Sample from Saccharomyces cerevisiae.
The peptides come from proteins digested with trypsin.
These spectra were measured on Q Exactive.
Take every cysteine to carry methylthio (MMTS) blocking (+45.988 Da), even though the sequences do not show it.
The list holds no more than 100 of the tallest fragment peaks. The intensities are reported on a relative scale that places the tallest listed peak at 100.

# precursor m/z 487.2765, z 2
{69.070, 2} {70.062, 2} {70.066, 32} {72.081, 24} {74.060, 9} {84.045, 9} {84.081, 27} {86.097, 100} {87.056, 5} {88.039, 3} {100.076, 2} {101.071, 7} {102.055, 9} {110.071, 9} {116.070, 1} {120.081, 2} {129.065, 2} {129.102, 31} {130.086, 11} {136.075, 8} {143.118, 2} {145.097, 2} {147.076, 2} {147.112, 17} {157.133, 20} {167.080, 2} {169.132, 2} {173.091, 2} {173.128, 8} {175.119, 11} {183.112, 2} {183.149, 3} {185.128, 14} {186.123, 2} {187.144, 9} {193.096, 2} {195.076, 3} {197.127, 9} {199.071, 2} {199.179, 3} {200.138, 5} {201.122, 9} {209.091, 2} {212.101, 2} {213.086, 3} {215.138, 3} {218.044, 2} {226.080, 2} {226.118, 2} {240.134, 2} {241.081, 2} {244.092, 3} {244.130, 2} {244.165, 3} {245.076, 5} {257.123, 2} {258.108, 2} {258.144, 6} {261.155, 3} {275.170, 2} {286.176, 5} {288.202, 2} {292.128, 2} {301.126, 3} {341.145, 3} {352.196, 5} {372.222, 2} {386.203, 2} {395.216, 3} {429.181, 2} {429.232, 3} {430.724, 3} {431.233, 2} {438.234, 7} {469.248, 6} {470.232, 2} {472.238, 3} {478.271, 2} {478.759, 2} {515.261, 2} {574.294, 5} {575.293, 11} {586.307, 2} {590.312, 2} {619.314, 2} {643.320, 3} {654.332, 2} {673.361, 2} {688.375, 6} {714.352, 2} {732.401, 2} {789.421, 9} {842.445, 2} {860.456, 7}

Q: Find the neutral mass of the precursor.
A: Computed: 972.538 Da. Method: (m/z − 1.00728) × 2.

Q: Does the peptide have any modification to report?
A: No.

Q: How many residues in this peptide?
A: 8 residues.

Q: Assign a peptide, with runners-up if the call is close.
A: LATLHYQK (confidence 0.99)

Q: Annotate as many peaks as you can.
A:
86.10  L/I immonium
129.10  y1-H2O
84.08  K-NH3 immonium
157.13  a2
147.11  y1
185.13  b2
130.09  y1-NH3
575.29  y4
84.05  Q-NH3 immonium
187.14  internal-TL-CO
74.06  T immonium
110.07  H immonium
789.42  y6
197.13  internal-TL-H2O
136.08  Y immonium
860.46  y7
101.07  Q immonium
438.23  y3
258.14  y2-NH3
688.38  y5
352.20  internal-TLH
286.18  b3
215.14  internal-TL
301.13  internal-HY
395.22  y6++
275.17  y2
173.09  internal-AT
515.26  internal-TLHY
292.13  internal-YQ
842.45  y7-H2O
478.27  parent-H2O++
478.76  parent-NH3++
145.10  internal-AT-CO

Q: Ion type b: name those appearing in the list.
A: b2 and b3.

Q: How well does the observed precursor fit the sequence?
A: The expected m/z is 487.2769, making the error -0.8 ppm.

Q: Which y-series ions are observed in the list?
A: y1, y2, y3, y4, y5, y6 and y7.

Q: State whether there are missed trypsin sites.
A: No, none.